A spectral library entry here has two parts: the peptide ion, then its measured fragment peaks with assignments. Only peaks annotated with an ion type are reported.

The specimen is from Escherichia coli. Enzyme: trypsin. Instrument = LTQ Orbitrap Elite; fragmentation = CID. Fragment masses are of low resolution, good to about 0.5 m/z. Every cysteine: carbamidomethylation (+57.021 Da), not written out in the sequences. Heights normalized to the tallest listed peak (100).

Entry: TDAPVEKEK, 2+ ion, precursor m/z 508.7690
<pre>
188.9 : 7% [a2]
216.9 : 29% [b2]
260.0 : 6% [a3]
287.9 : 12% [b3]
356.2 : 9% [y6-H2O 2+]
365.1 : 16% [y6 2+]
391.6 : 9% [y7-H2O 2+]
400.6 : 100% [y7 2+]
404.1 : 9% [y3]
458.1 : 8% [y8 2+]
499.8 : 59% [prec-H2O 2+]
533.1 : 12% [y4]
632.2 : 7% [y5]
729.2 : 57% [y6]
730.2 : 16% [y6 iso1]
800.2 : 20% [y7]
801.2 : 9% [y7 iso1]
870.2 : 6% [b8]
</pre>
How sure: almost certain, 99%

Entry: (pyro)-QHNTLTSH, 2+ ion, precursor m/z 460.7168
<pre>
155.9 : 14% [y1]
220.9 : 13% [a2]
224.9 : 6% [y2-H2O]
243.0 : 12% [y2]
248.9 : 33% [b2]
344.0 : 27% [y3]
363.0 : 19% [b3]
439.1 : 10% [y4-H2O]
446.0 : 10% [b4-H2O]
451.8 : 100% [prec-H2O 2+]
558.2 : 13% [y5]
577.1 : 6% [b5]
660.2 : 7% [b6-H2O]
672.2 : 31% [y6]
673.2 : 6% [y6 iso1]
</pre>
How sure: almost certain, 99%

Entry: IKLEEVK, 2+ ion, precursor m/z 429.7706
<pre>
128.9 : 30% [y1-H2O]
147.1 : 6% [y1]
228.0 : 3% [y2-H2O]
242.0 : 19% [b2]
246.0 : 36% [y2]
355.1 : 5% [b3]
373.3 : 24% [y6 2+]
375.1 : 4% [y3]
504.1 : 11% [y4]
595.2 : 3% [b5-H2O]
613.2 : 24% [b5]
614.1 : 7% [b5 iso1]
617.2 : 100% [y5]
618.2 : 30% [y5 iso1]
712.4 : 4% [b6]
745.3 : 8% [y6]
746.2 : 3% [y6 iso1]
</pre>
How sure: almost certain, 99%